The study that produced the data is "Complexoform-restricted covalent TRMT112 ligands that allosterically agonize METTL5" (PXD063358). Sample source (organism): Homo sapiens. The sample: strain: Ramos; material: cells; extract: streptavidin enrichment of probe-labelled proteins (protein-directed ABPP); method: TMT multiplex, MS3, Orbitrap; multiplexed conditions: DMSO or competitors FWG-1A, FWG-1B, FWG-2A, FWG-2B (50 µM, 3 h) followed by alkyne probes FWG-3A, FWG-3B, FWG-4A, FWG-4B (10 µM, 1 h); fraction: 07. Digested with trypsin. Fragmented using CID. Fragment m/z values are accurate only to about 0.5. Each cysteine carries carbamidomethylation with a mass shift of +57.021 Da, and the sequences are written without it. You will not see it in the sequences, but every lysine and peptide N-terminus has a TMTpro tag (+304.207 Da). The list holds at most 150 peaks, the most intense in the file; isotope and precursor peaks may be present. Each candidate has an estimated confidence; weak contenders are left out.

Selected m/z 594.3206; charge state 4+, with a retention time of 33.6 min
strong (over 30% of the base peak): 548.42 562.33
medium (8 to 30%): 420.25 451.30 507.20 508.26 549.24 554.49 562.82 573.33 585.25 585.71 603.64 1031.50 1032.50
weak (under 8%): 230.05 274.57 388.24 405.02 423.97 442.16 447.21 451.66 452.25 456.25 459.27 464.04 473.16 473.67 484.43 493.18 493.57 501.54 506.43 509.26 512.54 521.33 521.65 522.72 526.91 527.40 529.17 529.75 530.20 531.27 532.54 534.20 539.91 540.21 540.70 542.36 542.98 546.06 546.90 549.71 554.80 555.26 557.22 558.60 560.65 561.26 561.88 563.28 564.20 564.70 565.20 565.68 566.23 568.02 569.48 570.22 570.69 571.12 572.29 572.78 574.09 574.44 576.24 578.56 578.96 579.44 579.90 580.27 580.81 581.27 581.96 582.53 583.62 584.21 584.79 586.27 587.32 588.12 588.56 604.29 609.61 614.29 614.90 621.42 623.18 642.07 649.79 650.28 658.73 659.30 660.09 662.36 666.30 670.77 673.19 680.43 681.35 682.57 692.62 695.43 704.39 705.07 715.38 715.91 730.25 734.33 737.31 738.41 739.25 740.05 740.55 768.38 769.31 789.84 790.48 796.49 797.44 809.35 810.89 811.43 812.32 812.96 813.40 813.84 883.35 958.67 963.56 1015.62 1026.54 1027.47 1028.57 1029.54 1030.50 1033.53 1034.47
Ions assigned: y2 548.42; y2 isotope 549.24; y1 451.30; b1 420.25; y3 695.43; y4 796.49; b2 521.33; b3 650.28; y4 isotope 797.44
Likeliest peptide: DTEASHLAPNHTTFPK
Probability: 99%
Modifications: only the fixed ones; Molecular formula: C93[13C]14H166N24[15N]4O32; Calculated monoisotopic mass: 2373.2574 Da; Error: -1.7 ppm; Matched intensity: 14%; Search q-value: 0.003; Species: Homo sapiens; Residues whose order the peaks leave open: A4-T12